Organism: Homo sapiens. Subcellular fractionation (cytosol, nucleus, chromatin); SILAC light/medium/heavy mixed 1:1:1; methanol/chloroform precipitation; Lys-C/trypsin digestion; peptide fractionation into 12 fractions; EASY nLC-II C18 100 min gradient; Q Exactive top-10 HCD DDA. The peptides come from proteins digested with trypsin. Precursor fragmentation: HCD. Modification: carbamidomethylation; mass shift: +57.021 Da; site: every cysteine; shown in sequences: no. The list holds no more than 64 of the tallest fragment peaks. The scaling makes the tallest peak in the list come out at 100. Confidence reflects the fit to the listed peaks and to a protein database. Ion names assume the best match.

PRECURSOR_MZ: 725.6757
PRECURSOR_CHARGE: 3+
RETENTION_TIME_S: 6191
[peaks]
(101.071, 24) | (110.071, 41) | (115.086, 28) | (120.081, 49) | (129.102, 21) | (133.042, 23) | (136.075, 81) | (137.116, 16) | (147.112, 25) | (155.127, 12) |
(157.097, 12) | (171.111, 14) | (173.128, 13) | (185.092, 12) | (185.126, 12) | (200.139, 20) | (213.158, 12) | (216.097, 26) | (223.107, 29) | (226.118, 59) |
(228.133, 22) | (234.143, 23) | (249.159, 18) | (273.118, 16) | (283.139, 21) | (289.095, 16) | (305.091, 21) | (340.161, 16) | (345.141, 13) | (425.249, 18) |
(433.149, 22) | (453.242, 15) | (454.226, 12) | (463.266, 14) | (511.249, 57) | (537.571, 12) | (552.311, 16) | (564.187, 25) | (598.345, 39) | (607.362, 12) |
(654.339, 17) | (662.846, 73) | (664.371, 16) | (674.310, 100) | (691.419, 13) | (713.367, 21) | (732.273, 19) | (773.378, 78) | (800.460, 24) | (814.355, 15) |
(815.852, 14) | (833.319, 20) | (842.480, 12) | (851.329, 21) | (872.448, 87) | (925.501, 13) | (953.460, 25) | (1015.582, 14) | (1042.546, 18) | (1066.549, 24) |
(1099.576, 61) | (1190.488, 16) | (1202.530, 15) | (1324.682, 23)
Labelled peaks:
y1 +K: 147.112
y2 +S: 234.143
y4 +GY: 454.226
y5 +G: 511.249
y6 +Y: 674.310
y7 +V: 773.378
y8 +V: 872.448
y10 +GI: 1042.546
y11 +G: 1099.576
y13 +PQ: 1324.682
y13++: 662.846
y14++ +T: 713.367
b3 +SGC: 305.091
b4 +Q: 433.149
b5 +M: 564.187
b8 +SVT: 851.329
b12: 1190.488
y1-H2O: 129.102
y13-NH3++: 654.339
b7-H2O: 732.273
b8-H2O: 833.319
internal GI: 171.111
internal IV: 213.158
internal PQ: 226.118
internal GGI: 228.133
internal PQG: 283.139
internal CQ: 289.095
internal PQGG: 340.161
internal PQGGI: 453.242
internal PQGGIV: 552.311
Imm-Q: 101.071
Imm-C(cam): 133.042
Imm-Y: 136.075
Top hit: SGCQMSVTPQGGIVVYGGYSK (very high)
Modified residues: only the fixed ones; Chemical formula: C93H147N25O31S2; Precursor error: -3.8 ppm; Share of listed intensity explained: 64%; Protein match: Kelch domain-containing protein 4 (KLHDC4, Q8TBB5); Measured neutral mass: 2174.005 Da